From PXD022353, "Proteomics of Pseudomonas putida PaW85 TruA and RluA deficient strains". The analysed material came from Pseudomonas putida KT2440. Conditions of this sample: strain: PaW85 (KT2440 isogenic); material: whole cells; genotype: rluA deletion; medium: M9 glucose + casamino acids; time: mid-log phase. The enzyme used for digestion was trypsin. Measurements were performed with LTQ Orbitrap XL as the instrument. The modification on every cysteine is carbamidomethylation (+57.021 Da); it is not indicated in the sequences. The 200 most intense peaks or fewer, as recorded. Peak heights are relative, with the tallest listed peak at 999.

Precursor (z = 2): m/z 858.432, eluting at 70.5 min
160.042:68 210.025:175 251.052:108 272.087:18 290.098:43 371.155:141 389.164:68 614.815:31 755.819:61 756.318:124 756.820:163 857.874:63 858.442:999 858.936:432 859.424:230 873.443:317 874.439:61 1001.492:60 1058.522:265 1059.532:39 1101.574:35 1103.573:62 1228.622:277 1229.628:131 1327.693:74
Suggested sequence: SDSVVGLGQPETEGGRK
Estimated probability: 90%
Chemical formula: C70H118N22O28; Explained intensity: 38%; Cleavages seen: 6 of 16; Organism: Pseudomonas putida; Measured neutral mass: 1714.849 Da
Annotation: 873.443 [y8], 1228.622 [y12], 1058.522 [y10], 371.155 [b4-H2O], 1229.628 [y12 M+1], 1327.693 [y13], 389.164 [b4], 874.439 [y8 M+1], 1001.492 [y9], 290.098 [b3], 1059.532 [y10 M+1], 614.815 [y12++], 272.087 [b3-H2O]